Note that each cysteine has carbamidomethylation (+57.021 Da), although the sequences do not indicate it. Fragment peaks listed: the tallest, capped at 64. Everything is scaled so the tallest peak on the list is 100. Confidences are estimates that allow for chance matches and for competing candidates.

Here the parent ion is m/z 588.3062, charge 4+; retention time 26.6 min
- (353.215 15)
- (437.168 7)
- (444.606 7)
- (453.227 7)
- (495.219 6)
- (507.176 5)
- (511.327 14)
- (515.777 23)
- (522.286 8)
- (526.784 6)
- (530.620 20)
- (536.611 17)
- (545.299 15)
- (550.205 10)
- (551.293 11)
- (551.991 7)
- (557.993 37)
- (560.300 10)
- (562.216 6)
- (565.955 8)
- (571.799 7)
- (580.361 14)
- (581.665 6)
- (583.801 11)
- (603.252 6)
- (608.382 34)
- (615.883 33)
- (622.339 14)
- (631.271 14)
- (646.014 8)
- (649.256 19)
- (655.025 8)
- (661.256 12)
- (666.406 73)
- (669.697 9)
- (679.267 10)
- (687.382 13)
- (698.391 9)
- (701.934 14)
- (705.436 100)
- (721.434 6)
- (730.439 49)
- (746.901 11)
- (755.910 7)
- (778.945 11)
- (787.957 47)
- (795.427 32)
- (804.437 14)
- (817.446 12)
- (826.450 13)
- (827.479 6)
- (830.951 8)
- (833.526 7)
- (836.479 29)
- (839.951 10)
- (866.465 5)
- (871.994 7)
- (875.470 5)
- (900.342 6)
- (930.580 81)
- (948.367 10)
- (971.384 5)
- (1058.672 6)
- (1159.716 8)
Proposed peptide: DSPAAAAAPDGATATKPKPPPIGPK plus an aluminium ion in place of three protons (+23.958 Da), site not determined
Match probability: 0.90
Not ruled out: none
Precursor neutral mass: 2349.196 Da
Assignments: 511.327 y5, 608.382 y6, 705.436 y7, 353.215 y7^2, 833.526 y8, 930.580 y9, 1058.672 y10, 1159.716 y11, 580.361 y11^2, 615.883 y12^2, 666.406 y13^2, 444.606 y13^3, 701.934 y14^2, 730.439 y15^2, 787.957 y16^2, 836.479 y17^2, 557.993 y17^3, 871.994 y18^2, 581.665 y18^3, 679.267 b8, 948.367 b11, 721.434 y15-H2O^2, 778.945 y16-H2O^2, 827.479 y17-H2O^2, 661.256 b8-H2O, 583.801 prec-H2O^4

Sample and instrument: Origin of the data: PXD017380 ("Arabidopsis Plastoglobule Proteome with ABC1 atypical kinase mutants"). Source species: Arabidopsis thaliana. Digestion protease: trypsin. Instrument = Q Exactive.